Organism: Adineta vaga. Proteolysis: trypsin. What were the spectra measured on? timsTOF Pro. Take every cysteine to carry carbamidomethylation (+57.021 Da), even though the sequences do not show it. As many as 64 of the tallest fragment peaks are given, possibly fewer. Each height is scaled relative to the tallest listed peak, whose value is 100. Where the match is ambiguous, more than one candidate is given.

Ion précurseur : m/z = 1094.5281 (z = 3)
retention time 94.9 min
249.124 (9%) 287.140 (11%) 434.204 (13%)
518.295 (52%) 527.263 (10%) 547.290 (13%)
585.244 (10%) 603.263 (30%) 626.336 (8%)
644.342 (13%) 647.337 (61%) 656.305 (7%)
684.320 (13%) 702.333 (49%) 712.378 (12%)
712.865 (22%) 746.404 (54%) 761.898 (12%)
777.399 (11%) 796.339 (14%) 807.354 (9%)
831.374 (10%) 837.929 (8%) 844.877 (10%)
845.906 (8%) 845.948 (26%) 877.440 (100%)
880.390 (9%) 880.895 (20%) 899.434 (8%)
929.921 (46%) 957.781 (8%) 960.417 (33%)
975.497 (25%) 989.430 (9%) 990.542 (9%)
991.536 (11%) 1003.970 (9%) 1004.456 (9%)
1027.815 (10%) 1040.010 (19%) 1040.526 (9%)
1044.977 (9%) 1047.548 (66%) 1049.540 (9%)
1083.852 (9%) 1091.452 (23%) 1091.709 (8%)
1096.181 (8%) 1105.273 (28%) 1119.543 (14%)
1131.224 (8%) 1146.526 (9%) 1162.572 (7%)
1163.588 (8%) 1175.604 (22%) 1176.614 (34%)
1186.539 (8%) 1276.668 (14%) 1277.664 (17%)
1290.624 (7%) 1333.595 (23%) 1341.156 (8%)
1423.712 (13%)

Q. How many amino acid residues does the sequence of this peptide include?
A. Number of residues: 31.

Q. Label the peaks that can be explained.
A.
- 249.12: internal-FT
- 434.20: internal-FTQG
- 518.30: y5
- 585.24: b6-H2O
- 603.26: b6
- 644.34: internal-PAVFTQ
- 647.34: y6
- 684.32: b7-H2O
- 702.33: b7
- 712.38: y13 2+
- 746.40: y7
- 761.90: y14 2+
- 831.37: b8
- 845.95: y16 2+
- 877.44: y8
- 960.42: b9
- 990.54: y9
- 1047.55: y10
- 1091.45: b10
- 1175.60: y11
- 1186.54: b11-H2O
- 1276.67: y12
- 1277.66: y12 isotope
- 1290.62: y24 2+
- 1333.60: b12
- 1423.71: y13

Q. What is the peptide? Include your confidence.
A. SVTEGEVEEMLESGNPAVFTQGIMVETAQAK - 99%

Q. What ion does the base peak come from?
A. The signal at m/z 877.440 is annotated y8: the last 8 residues (MVETAQAK), charge 1+.

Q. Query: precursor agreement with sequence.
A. That is an error of +4.4 ppm, since the calculated m/z is 1094.5233.